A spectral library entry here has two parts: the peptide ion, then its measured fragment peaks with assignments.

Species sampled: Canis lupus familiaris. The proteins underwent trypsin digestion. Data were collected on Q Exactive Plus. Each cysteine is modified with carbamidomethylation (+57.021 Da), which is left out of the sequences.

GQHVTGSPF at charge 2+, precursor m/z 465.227
-----
mz 66.86 intensity 2
mz 70.07 intensity 100 = Imm-P
mz 71.05 intensity 42
mz 72.08 intensity 21 = Imm-V
mz 74.06 intensity 4 = Imm-T
mz 75.06 intensity 1
mz 84.04 intensity 6 = Imm-Q-NH3
mz 84.08 intensity 10
mz 86.10 intensity 33
mz 101.07 intensity 5 = Imm-Q
mz 102.06 intensity 5
mz 110.07 intensity 16 = Imm-H
mz 120.08 intensity 11 = Imm-F
mz 129.07 intensity 2
mz 129.10 intensity 13
mz 136.08 intensity 4
mz 143.12 intensity 4
mz 147.11 intensity 10
mz 155.08 intensity 2
mz 159.08 intensity 2 = internal TG
mz 166.06 intensity 2
mz 171.11 intensity 2
mz 173.13 intensity 2 = internal VT-CO
mz 175.12 intensity 6
mz 185.09 intensity 2 = internal SP
mz 187.14 intensity 2
mz 201.12 intensity 3 = internal VT
mz 204.13 intensity 2
mz 209.14 intensity 3 = internal HV-CO
mz 215.14 intensity 11
mz 217.13 intensity 1
mz 228.13 intensity 2
mz 237.13 intensity 8 = internal HV
mz 242.15 intensity 2
mz 243.13 intensity 4
mz 244.09 intensity 2
mz 244.17 intensity 2
mz 258.14 intensity 4 = internal VTG
mz 263.14 intensity 42 = y(2)
mz 275.17 intensity 2
mz 276.15 intensity 2
mz 299.17 intensity 2
mz 310.66 intensity 1
mz 323.15 intensity 14 = b(3)
mz 343.16 intensity 1 = internal TGSP
mz 359.69 intensity 2
mz 362.03 intensity 1
mz 365.16 intensity 2
mz 387.18 intensity 1
mz 394.22 intensity 3 = a(4)
mz 422.22 intensity 7 = b(4)
mz 516.31 intensity 2
mz 519.24 intensity 2
mz 523.26 intensity 3 = b(5)
mz 540.26 intensity 1
mz 543.33 intensity 2
mz 568.25 intensity 3
mz 618.31 intensity 3
mz 639.32 intensity 3 = a(7)
mz 667.32 intensity 5 = b(7)
mz 686.42 intensity 2
mz 747.35 intensity 1
mz 858.49 intensity 2
mz 860.44 intensity 4
-----
Assignment confidence: 90%

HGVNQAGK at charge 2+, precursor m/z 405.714
-----
mz 67.05 intensity 6
mz 70.07 intensity 7
mz 71.05 intensity 2
mz 71.09 intensity 1
mz 72.08 intensity 2 = Imm-V
mz 84.04 intensity 15 = Imm-Q-NH3
mz 84.08 intensity 42 = Imm-K-NH3
mz 87.06 intensity 2 = Imm-N
mz 97.75 intensity 1
mz 101.07 intensity 8 = Imm-Q
mz 101.11 intensity 4 = Imm-K
mz 110.07 intensity 100 = Imm-H
mz 115.09 intensity 2
mz 129.07 intensity 2 = internal AG
mz 129.10 intensity 38 = y(1)-H2O
mz 138.07 intensity 3
mz 141.10 intensity 2
mz 147.11 intensity 22 = y(1)
mz 157.10 intensity 2 = internal GV
mz 167.08 intensity 1
mz 167.09 intensity 3 = a(2)
mz 175.12 intensity 12
mz 195.07 intensity 2
mz 195.09 intensity 20 = b(2)
mz 200.10 intensity 1 = internal QA
mz 204.13 intensity 23 = y(2)
mz 204.60 intensity 3 = b(4)++
mz 213.12 intensity 3
mz 226.12 intensity 1
mz 234.14 intensity 2
mz 243.11 intensity 4 = internal NQ
mz 254.63 intensity 4
mz 258.09 intensity 2
mz 259.63 intensity 1 = b(5)-H2O++
mz 266.16 intensity 2 = a(3)
mz 268.63 intensity 6 = b(5)++
mz 271.14 intensity 2 = internal GVN
mz 275.17 intensity 10 = y(3)
mz 281.64 intensity 2
mz 288.17 intensity 2
mz 294.16 intensity 9 = b(3)
mz 296.13 intensity 1
mz 307.14 intensity 1
mz 308.14 intensity 2
mz 315.18 intensity 1
mz 338.18 intensity 1
mz 342.18 intensity 1 = internal VNQ
mz 386.20 intensity 2 = y(4)-NH3
mz 387.20 intensity 4
mz 396.71 intensity 2 = precursor-H2O++
mz 399.20 intensity 2 = internal GVNQ
mz 403.23 intensity 2 = y(4)
mz 425.22 intensity 14
mz 436.18 intensity 1
mz 470.24 intensity 2
mz 482.23 intensity 1
mz 517.27 intensity 3 = y(5)
mz 536.26 intensity 16 = b(5)
mz 579.30 intensity 3 = a(6)
mz 607.29 intensity 5 = b(6)
mz 616.35 intensity 3 = y(6)
mz 664.31 intensity 2 = b(7)
mz 673.36 intensity 13 = y(7)
mz 682.33 intensity 2
-----
Assignment confidence: 99%

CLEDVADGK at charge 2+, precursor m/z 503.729
-----
mz 70.07 intensity 4
mz 72.08 intensity 9 = Imm-V
mz 73.05 intensity 2
mz 84.08 intensity 12 = Imm-K-NH3
mz 86.10 intensity 45 = Imm-L/I
mz 101.11 intensity 1 = Imm-K
mz 102.06 intensity 7 = Imm-E
mz 110.07 intensity 7
mz 112.09 intensity 2
mz 129.10 intensity 17 = y(1)-H2O
mz 133.04 intensity 31 = a(1)
mz 136.08 intensity 2
mz 143.12 intensity 5 = internal VA-CO
mz 147.11 intensity 8 = y(1)
mz 149.04 intensity 4
mz 155.12 intensity 9
mz 157.13 intensity 2
mz 161.04 intensity 10
mz 167.06 intensity 4
mz 171.11 intensity 6 = internal VA
mz 173.04 intensity 2
mz 175.12 intensity 11
mz 183.11 intensity 6
mz 195.09 intensity 3
mz 201.11 intensity 6
mz 201.12 intensity 2
mz 204.13 intensity 44 = y(2)
mz 215.10 intensity 5 = internal DV
mz 215.14 intensity 3
mz 239.09 intensity 2
mz 245.08 intensity 8 = internal ED
mz 246.13 intensity 100 = a(2)
mz 274.12 intensity 10 = b(2)
mz 286.14 intensity 4 = internal DVA
mz 288.20 intensity 5
mz 298.14 intensity 4
mz 299.06 intensity 16
mz 311.17 intensity 2
mz 319.16 intensity 19 = y(3)
mz 334.18 intensity 11
mz 344.15 intensity 5 = internal EDV
mz 344.98 intensity 4
mz 358.16 intensity 2 = internal LED
mz 359.03 intensity 2
mz 362.70 intensity 10
mz 390.20 intensity 16 = y(4)
mz 397.18 intensity 2
mz 403.16 intensity 4 = b(3)
mz 415.04 intensity 3
mz 416.26 intensity 3
mz 419.24 intensity 5
mz 430.23 intensity 3
mz 438.74 intensity 2
mz 447.75 intensity 11
mz 489.27 intensity 12 = y(5)
mz 518.19 intensity 4 = b(4)
mz 530.30 intensity 11
mz 604.29 intensity 12 = y(6)
mz 667.36 intensity 6
mz 724.39 intensity 15
mz 733.34 intensity 21 = y(7)
mz 837.47 intensity 2
mz 846.42 intensity 4 = y(8)
mz 894.49 intensity 5
-----
Assignment confidence: 99%